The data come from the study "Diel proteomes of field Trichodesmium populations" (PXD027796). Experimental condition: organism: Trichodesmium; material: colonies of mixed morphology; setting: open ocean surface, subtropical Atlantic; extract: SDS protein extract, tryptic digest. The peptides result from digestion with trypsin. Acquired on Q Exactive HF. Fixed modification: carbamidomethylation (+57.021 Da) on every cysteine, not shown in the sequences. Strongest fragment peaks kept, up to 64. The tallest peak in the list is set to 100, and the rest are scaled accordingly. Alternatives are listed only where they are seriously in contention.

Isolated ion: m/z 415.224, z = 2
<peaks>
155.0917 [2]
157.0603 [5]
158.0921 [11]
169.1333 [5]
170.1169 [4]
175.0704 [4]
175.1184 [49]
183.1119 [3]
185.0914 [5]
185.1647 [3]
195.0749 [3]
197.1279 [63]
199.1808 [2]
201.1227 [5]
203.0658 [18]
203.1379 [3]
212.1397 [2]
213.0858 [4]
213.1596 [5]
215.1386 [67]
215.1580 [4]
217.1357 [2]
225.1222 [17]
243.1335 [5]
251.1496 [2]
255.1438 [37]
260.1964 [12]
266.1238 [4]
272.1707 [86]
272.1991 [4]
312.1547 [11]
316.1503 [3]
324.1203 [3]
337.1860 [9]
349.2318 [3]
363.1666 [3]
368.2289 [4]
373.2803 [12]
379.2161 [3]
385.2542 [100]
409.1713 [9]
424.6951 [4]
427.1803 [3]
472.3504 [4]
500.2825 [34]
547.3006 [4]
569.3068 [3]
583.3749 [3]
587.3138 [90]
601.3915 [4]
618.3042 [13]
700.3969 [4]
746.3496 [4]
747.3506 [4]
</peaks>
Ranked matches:
1. ELSDLPR: 35%
2. ELSDIPR: 35%
3. ELSDPLR: 30%
Precursor neutral mass: 828.433 Da
Annotation for the leading candidate:
385.2542: y3
587.3138: y5
272.1707: y2
215.1386: a2
175.1184: y1
255.1438: y2-17
500.2825: y4
203.0658: int SD
225.1222: b2-18
158.0921: y1-17
312.1547: b3-18
243.1335: b2
201.1227: int LS
700.3969: y6
175.0704: int SD-28
368.2289: y3-17
427.1803: b4-18
183.1119: int LS-18
569.3068: y5-18
316.1503: int LSD